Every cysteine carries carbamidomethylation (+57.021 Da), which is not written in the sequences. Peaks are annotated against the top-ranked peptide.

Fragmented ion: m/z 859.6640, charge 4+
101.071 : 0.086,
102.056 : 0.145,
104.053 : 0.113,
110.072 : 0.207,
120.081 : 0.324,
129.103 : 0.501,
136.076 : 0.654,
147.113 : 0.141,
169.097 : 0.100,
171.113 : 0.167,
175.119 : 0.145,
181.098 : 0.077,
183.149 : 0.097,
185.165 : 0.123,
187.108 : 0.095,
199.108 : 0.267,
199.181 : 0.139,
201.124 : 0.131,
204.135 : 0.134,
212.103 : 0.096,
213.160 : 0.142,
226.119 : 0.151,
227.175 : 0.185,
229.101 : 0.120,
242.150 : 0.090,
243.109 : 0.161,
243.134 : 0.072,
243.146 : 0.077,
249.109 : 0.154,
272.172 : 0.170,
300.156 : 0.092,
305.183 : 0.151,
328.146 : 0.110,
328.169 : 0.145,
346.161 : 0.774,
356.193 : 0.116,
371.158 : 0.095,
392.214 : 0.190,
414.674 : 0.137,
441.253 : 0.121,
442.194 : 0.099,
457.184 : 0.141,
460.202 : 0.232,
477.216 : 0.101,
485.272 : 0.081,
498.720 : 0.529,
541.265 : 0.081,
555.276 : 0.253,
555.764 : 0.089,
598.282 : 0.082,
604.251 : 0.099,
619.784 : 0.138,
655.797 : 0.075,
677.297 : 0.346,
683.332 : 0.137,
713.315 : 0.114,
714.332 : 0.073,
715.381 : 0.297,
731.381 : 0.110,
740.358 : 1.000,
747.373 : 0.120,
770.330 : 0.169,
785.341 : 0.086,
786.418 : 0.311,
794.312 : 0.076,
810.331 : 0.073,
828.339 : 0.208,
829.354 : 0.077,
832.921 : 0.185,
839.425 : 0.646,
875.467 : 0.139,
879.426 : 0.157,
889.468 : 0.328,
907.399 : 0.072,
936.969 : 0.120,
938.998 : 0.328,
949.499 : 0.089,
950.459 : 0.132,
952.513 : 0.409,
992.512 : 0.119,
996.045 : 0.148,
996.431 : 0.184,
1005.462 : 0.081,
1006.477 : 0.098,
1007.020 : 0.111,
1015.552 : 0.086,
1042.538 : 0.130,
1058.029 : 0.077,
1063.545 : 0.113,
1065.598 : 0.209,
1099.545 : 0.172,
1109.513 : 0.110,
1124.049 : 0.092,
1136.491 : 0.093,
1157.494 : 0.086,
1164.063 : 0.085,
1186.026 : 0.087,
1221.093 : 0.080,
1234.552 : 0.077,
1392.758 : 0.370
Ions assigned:
  147.113 y1 +K
  204.135 y2 +G
  305.183 y3 +T
  392.214 y4 +S
  555.276 y5 +Y
  683.332 y6 +Q
  740.358 y7 +G
  839.425 y8 +V
  952.513 y9 +L
  1065.598 y10 +L
  1392.758 y13 +PMV
  875.467 y16²⁺ +DNK
  1099.545 y20²⁺
  1164.063 y21²⁺ +E
  457.184 b3 +[+43.0058]-FHE
  604.251 b4 +F
  371.158 b5²⁺ +H
  828.339 b6 +S
  414.674 b6²⁺
  996.431 b8 +PA
  498.720 b8²⁺
  1109.513 b9 +L
  619.784 b10²⁺ +E
  677.297 b11²⁺ +D
  770.330 b13²⁺ +AD
  1136.491 b19²⁺
  1186.026 b20²⁺ +V
  129.103 y1-H2O
  187.108 y2-NH3
  810.331 b6-H2O
  169.097 int(PA)
  185.165 int(VL-CO)
  199.181 int(LL-CO)
  213.160 int(VL)
  227.175 int(LL)
  229.101 int(PM)
  243.134 int(LE)
  243.146 int(NK)
  328.169 int(PMV)
  441.253 int(PMVL)
  101.071 immonium Q
  102.056 immonium E
  104.053 immonium M
  110.072 immonium H
  120.081 immonium F
  136.076 immonium Y
Best candidate: [+43.0058]-FHEFHSPALEDADFDNKPMVLLVGQYSTGK [0.99]
Modified residues: carbamylation on the N-terminus
Monoisotopic mass: 3434.6241 Da
Share of listed intensity explained: 56%

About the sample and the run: The specimen is from Homo sapiens. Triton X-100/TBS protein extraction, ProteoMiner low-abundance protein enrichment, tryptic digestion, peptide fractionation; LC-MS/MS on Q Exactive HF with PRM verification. Sample details: material: kidney tissue; method: LC-MS/MS, Q Exactive HF. The digestion used trypsin. Fragment ions were generated by HCD.